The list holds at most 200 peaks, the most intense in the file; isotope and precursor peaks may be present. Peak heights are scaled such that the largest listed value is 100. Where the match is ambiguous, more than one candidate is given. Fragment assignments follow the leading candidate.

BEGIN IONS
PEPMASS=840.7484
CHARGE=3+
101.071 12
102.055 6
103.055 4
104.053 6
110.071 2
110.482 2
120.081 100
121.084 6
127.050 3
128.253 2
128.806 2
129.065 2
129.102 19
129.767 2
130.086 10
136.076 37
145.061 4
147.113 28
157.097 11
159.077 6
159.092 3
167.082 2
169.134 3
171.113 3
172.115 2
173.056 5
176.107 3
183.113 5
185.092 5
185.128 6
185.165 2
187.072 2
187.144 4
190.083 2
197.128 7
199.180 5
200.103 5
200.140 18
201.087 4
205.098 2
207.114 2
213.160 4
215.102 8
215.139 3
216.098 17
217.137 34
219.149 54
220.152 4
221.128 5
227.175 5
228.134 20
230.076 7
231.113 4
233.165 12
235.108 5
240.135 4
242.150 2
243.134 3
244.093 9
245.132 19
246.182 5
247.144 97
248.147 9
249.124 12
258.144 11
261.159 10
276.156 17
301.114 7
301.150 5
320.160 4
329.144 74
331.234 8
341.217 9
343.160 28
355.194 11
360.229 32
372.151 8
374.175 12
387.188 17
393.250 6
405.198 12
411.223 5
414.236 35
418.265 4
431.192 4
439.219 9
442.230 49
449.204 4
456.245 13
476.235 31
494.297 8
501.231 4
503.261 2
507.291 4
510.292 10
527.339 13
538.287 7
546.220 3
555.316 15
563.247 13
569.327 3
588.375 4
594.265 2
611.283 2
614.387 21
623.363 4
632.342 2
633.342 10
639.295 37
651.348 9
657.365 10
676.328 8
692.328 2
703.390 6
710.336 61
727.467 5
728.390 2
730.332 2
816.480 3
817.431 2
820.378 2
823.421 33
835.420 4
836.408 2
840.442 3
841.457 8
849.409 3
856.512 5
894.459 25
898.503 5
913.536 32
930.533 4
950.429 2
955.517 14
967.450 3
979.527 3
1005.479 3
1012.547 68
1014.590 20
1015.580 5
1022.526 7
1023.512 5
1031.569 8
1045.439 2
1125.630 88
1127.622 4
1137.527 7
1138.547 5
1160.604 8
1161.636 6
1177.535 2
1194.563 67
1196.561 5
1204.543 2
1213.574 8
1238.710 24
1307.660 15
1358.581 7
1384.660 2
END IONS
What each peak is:
  101.071 immonium Q
  102.055 immonium E
  120.081 immonium F
  121.084 immonium F isotope
  127.050 GS-18 internal
  129.102 y1-18
  130.086 y1-17
  136.076 immonium Y
  145.061 GS internal
  147.113 y1
  157.097 SP-28 internal
  167.082 SP-18 internal
  171.113 IG internal
  173.056 GD internal
  185.092 SP internal
  185.128 AI internal
  200.103 QA internal
  200.140 NI-28 internal
  201.087 AE internal
  205.098 FG internal
  207.114 AY-28 internal
  216.098 TN internal
  219.149 a2
  220.152 a2 isotope
  228.134 NI internal
  233.165 FL-28 internal
  235.108 AY internal
  244.093 DQ internal
  247.144 b2
  248.147 b2 isotope
  258.144 y2-18
  261.159 FL internal
  276.156 y2
  301.114 GDQ internal
  329.144 GSPS internal
  360.229 b3
  372.151 GDQA internal
  387.188 y3-18
  405.198 y3
  439.219 y8-17^2+
  449.204 PSYT internal
  476.235 y4
  563.247 PSYTN internal
  633.342 b6-18
  639.295 y5
  651.348 b6
  676.328 PSYTNI internal
  692.328 y6-18
  710.336 y6
  817.431 b8-18
  823.421 y7
  894.459 y8
  1177.535 y11-17
  1194.563 y11
  1196.561 b11-17
  1307.660 y12
Matches:
1. VFLFGSPSYTNIGDQAIAYAEEK: 0.99
Calculated monoisotopic mass: 2519.2220 Da
Precursor error: +0.5 ppm
Explained intensity: 54%
Source protein: General stress protein 30 (yxaB, P42101)
Protein's organism: Bacillus subtilis
Residues whose order the peaks leave open: V1-F2, F4-S6, P7-N11, G13-Q15

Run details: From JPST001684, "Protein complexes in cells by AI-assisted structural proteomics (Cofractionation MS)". Sample organism: Bacillus subtilis subsp. subtilis str. 168. Sample details: strain: 168. Protein digestion was performed with trypsin. The measurements were made on Q Exactive.